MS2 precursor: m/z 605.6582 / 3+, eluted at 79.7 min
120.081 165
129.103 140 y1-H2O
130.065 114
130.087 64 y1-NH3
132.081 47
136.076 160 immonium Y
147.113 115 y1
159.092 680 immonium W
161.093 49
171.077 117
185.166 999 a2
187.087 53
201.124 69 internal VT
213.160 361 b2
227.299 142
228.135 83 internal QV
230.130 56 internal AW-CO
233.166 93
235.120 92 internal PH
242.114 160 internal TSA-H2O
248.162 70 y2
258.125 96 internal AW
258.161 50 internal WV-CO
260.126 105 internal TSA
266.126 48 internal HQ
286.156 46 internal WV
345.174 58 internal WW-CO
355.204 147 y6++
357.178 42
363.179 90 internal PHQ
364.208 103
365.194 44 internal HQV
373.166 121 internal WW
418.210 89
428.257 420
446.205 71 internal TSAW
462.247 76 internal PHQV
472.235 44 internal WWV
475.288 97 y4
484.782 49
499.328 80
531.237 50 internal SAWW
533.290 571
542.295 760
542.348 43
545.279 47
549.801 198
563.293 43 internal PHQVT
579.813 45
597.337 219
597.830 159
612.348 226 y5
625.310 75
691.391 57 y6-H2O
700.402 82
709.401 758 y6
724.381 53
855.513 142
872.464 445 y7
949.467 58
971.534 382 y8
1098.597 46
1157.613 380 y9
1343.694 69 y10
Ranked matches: {"IVTSAWWVYPHQVTK": "firm"}
Chemical formula: C88H127N21O21
Calculated monoisotopic mass: 1813.9515 Da
Share of listed intensity explained: 62%
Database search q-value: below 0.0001
Measured neutral mass: 1813.953 Da
Order not shown by the fragments: I1-V2, T3-A5, Q12-V13

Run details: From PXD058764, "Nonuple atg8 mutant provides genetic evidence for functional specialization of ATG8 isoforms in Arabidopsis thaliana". Organism of origin: Arabidopsis thaliana. The sample: strain: Col-0; material: seedlings, 7-day-old; extract: streptavidin pull-down of biotinylated proteins, on-bead trypsin digest. The peptides result from digestion with trypsin. The measurements used Orbitrap Exploris 480 as the mass spectrometer and HCD for fragmentation.